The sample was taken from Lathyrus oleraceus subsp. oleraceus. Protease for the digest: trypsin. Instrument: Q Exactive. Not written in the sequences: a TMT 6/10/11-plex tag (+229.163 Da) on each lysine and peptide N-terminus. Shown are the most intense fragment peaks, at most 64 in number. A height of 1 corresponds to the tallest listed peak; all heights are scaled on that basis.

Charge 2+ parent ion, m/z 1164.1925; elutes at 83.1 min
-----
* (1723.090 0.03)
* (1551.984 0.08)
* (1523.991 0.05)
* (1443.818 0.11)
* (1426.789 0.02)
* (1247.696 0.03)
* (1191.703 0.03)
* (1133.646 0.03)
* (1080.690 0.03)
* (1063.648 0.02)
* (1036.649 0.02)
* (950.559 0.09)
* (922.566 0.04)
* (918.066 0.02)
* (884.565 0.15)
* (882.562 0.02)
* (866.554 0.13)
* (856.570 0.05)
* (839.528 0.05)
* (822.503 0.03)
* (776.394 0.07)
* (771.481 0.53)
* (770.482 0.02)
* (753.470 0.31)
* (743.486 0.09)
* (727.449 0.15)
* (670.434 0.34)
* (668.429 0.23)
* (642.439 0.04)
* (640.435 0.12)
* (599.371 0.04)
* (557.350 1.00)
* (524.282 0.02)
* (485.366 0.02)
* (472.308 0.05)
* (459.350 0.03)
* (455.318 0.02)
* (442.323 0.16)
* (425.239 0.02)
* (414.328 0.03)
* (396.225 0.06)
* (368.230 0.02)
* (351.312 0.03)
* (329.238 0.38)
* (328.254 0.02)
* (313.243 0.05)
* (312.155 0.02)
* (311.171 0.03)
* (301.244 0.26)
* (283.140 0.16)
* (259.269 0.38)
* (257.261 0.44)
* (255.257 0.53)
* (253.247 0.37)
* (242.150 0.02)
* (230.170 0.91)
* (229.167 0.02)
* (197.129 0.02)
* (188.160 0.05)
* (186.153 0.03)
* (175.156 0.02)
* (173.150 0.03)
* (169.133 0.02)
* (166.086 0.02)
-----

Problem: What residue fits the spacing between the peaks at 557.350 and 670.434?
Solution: Taking the difference yields 113.084, in agreement with leucine or isoleucine (L/I), residue mass 113.084.

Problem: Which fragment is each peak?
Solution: 166.086: y1+, 169.133: int(PV-CO), 197.129: int(PV), 230.170: whole tag, 242.150: int(QL), 283.140: int(PGQ), 301.244: a1+, 311.171: int(PVN), 329.238: b1+, 396.225: int(PGQL), 414.328: a2+, 442.323: b2+, 455.318: int(KP), 472.308: int(NK), 524.282: int(PGQLQ), 557.350: b3+, 642.439: a4+, 668.429: int(PVNK), 670.434: b4+, 743.486: a5+, 753.470: b5-H2O+, 771.481: b5+, 776.394: y7+, 822.503: int(PVNKPG), 856.570: a6+, 866.554: b6-H2O+, 884.565: b6+, 1080.690: b8+, 1133.646: y8+, 1247.696: y9+, 1426.789: y11-NH3+, 1443.818: y11+, 1523.991: a10+, 1551.984: b10+

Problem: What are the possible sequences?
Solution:
  VLDLTIPVNKPGQLQSF (very high)